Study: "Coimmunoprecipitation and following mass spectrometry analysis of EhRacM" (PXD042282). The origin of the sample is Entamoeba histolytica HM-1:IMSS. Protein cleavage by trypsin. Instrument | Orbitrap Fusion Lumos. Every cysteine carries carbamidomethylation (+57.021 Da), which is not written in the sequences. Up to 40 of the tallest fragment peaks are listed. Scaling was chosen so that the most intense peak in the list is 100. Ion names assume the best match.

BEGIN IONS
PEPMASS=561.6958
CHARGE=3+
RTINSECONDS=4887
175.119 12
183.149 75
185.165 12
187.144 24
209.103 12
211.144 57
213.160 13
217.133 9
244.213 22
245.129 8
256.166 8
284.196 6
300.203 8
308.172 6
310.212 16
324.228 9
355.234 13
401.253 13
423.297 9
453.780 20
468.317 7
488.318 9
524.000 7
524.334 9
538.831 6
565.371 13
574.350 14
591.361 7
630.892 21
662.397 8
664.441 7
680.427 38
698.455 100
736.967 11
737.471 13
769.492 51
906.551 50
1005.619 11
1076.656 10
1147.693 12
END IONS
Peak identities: y1 = 175.119, y4 = 488.318, y6 = 698.455, y7 = 769.492, y8 = 906.551, y8++ = 453.780, y9 = 1005.619, y10 = 1076.656, y10++ = 538.831, y11 = 1147.693, y11++ = 574.350, y12++ = 630.892, y13++ = 680.427, y14++ = 736.967, y15+++ = 524.000, b2 = 211.144, b3 = 324.228, b4 = 423.297, a2 = 183.149, internal IV-CO = 185.165, internal HA = 209.103, internal IV = 213.160, internal LAA = 256.166, internal VLA = 284.196, internal AVH = 308.172, internal PIV = 310.212, internal VLAA = 355.234, internal PIVLAA = 565.371, y15+++ isotope = 524.334, y14++ isotope = 737.471
Best match: LPIVLAAVHAPILSIR [almost certain]
PTMs: none; Precursor mass error: +2.9 ppm; Intensity explained: 85%; Bond coverage: 12 of 15; Protein: Dipeptidyl-peptidase, putative (EHI_182720, C4LV53); Protein positions: 547-562; Taxon: Entamoeba histolytica; Order not fixed by the main ion series: P11-I12, L13-I15